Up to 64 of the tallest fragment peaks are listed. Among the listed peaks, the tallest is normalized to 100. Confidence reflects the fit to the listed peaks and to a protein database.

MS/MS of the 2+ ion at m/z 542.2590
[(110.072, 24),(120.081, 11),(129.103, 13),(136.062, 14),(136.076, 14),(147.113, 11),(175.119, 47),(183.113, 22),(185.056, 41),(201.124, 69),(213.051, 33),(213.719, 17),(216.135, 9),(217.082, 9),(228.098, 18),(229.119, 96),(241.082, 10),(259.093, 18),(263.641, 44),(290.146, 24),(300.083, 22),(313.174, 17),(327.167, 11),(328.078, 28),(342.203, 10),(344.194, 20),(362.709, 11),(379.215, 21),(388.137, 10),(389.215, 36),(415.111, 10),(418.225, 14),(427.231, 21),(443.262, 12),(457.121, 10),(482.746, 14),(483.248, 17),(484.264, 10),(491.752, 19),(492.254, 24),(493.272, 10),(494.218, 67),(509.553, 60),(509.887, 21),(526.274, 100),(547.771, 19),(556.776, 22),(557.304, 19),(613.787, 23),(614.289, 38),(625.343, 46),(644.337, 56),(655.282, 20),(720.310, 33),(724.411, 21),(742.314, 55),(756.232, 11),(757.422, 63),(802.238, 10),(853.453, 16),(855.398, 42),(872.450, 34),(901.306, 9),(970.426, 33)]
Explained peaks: 147.113 (y1 +K); 655.282 (y5); 742.314 (y6 +S); 855.398 (y7 +L); 970.426 (y8 +D); 229.119 (b2 +LD); 342.203 (b3 +L); 129.103 (y1-18); 216.135 (y2-98); 344.194 (y3-98); 443.262 (y4-98); 557.304 (y5-98); 644.337 (y6-98); 757.422 (y7-98); 379.215 (y7-98^2); 872.450 (y8-98); 201.124 (a2); 493.272 (precursor-98^2)
ID: LDLSNVQS[Phospho]K
Assignment confidence: confident
Competing matches: none close
Molecular formula: C42H75N12O19P
Precursor mass error: +2.3 ppm
Share of listed intensity explained: 35%
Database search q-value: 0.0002
Protein: Microtubule-associated protein tau (MAPT, P10636)
Residues: 599-607
Protein's organism: Homo sapiens
Measured neutral mass: 1082.503 Da

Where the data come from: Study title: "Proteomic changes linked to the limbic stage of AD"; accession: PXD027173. Sample organism: Homo sapiens. Sample conditions: material: brain tissue, entorhinal cortex; clinical group: Alzheimer's disease (Braak stage III-IV); extract: Fe(III)-IMAC phosphopeptide enrichment. Protein cleavage by trypsin. Instrument and fragmentation method: Q Exactive HF, HCD.